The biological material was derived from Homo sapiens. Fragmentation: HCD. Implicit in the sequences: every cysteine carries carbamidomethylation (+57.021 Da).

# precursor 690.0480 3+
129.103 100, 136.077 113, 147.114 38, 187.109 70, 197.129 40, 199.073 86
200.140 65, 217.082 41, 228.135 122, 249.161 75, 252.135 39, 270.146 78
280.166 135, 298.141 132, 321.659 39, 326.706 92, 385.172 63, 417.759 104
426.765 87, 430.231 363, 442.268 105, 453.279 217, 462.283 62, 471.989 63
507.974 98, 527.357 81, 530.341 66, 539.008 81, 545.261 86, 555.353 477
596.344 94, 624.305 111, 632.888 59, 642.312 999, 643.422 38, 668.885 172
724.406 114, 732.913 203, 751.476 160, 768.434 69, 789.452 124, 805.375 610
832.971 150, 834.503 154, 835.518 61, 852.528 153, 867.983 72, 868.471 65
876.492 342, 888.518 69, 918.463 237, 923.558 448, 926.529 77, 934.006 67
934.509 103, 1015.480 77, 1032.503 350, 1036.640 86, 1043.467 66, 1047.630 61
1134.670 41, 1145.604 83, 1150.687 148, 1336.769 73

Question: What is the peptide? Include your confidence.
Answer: KVDVIPVTAINLYPDGPEK 0.99

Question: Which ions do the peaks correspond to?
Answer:
ion	m/z
y1	147.114
y3++	187.109
y4	430.231
y5	545.261
y6	642.312
y6++	321.659
y7	805.375
y8	918.463
y9	1032.503
b4	442.268
b5	555.353
b6++	326.706
b7	751.476
b8	852.528
b8++	426.765
b9	923.558
b9++	462.283
b10	1036.640
b11	1150.687
y1-H2O	129.103
y6-H2O	624.305
y9-NH3	1015.480
b8-H2O++	417.759
b9-H2O++	453.279
a5	527.357
int PV	197.129
int IN-CO	200.140
int IN	228.135
int PVTAIN	596.344
Y immonium	136.077

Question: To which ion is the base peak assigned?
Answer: The peak at m/z 642.312 is y6: the last 6 residues (PDGPEK), charge 1+.

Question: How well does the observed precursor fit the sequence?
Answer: The error is -1.5 ppm, given a calculated m/z of 690.0490.

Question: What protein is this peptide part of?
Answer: Glycoprotein integral membrane protein 1 (GINM1, Q9NU53), residues 301 to 319.